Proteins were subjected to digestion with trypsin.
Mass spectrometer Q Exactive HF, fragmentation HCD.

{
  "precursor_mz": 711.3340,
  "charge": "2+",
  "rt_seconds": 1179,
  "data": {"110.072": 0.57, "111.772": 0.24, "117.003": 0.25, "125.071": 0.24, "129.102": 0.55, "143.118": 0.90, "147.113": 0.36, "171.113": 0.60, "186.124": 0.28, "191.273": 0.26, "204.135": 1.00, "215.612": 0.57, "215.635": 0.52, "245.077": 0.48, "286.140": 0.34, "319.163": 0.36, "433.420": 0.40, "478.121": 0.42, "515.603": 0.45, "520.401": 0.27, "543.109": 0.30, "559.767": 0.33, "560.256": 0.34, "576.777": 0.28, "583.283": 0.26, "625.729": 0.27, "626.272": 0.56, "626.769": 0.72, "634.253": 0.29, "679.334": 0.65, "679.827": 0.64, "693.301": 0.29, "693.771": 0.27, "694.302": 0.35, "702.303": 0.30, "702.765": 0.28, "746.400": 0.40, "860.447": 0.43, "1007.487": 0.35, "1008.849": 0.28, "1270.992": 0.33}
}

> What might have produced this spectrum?
1) AVDEM(ox)NGKELN(deam)GK	0.99

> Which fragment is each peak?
{"y2": 204.135, "a2": 143.118, "y11 2+ 13C": 626.769, "prec-CH4SO 2+": 679.334, "b2": 171.113, "y11 2+": 626.272, "y1-H2O": 129.102, "y8": 860.447, "y7": 746.400, "y1": 147.113, "y3": 319.163, "y9": 1007.487, "b3": 286.140, "y10-NH3 2+": 560.256, "y10-H2O 2+": 559.767, "y2-H2O": 186.124}

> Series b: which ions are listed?
b2 and b3.